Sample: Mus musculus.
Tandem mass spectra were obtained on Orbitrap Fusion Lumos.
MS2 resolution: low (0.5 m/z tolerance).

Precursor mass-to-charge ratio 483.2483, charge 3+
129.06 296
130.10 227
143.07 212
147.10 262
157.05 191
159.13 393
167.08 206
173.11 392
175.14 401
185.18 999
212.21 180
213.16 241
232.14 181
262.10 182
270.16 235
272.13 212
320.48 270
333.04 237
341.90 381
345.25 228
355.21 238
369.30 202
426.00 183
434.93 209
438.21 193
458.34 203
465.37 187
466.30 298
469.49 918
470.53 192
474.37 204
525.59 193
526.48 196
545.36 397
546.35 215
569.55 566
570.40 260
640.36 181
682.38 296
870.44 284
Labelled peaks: 175.14 -> y1; 232.14 -> y2; 345.25 -> y3; 173.11 -> y3^2; 458.34 -> y4; 545.36 -> y5; 682.38 -> y6; 341.90 -> y6^2; 434.93 -> y8^2; 213.16 -> b2; 469.49 -> y9-H3PO4^2; 569.55 -> y11-H3PO4^2; 270.16 -> b6-H3PO4^2; 185.18 -> a2; 272.13 -> a3
Candidates, best first:
#1 VISLS[+79.9663]GEHSIIGR, strong
#2 VIS[+79.9663]LSGEHSIIGR, very weak
The peaks do not settle the modification site.
Modifications: phosphorylation on S5; Elemental formula: C59H103N18O22P; Theoretical neutral mass: 1446.7232 Da; Mass error: -0.1 ppm; Share of listed intensity explained: 51%; Protein match: Superoxide dismutase [Cu-Zn] (Sod1, P08228); Species: Mus musculus; Neutral mass: 1446.723 Da; Stretches of unproven order: V1-I2, S3-S5, G6-E7